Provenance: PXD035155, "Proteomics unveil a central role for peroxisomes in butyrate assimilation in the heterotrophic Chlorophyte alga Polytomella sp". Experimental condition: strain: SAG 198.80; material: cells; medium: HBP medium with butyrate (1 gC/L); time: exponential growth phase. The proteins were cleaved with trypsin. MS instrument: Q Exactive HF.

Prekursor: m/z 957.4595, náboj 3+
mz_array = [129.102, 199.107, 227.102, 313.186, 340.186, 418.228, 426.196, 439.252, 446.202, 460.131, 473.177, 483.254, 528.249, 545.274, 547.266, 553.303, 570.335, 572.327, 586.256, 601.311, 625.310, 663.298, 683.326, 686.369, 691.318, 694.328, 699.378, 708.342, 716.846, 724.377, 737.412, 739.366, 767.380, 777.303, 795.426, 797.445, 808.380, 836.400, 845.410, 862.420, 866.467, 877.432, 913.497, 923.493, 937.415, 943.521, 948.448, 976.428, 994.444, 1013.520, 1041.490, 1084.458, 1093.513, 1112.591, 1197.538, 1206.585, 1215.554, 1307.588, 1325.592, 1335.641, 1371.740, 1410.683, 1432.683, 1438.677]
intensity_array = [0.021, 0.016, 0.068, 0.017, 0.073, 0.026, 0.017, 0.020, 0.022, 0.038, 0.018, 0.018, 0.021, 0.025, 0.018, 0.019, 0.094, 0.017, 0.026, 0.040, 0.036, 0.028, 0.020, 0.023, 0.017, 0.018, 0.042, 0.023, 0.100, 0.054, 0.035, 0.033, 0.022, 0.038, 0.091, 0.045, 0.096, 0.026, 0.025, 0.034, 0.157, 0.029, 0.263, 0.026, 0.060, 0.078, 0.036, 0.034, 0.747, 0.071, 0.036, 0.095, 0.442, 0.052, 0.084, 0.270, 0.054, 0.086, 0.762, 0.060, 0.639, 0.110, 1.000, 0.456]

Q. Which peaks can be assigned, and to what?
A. 129.102 is y1-18, 199.107 is int. PE-28, 227.102 is int. PE, 340.186 is int. IPE, 418.228 is y4, 426.196 is int. PQEA, 439.252 is int. PELV, 483.254 is int. KPQE, 547.266 is y5, 663.298 is b14^2+, 694.328 is y6, 708.342 is y13-17^2+, 716.846 is y13^2+, 795.426 is b8, 808.380 is y7, 866.467 is b9, 923.493 is b10, 937.415 is y8, 976.428 is y9-18, 994.444 is y9, 1093.513 is y10, 1206.585 is y11, 1307.588 is b14-18, 1325.592 is b14, 1335.641 is y12, 1410.683 is a15, 1432.683 is y13, 1438.677 is b15

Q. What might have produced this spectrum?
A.
1. AGIKPQEAAGGDDDIPELVGENFEEAAK (0.99)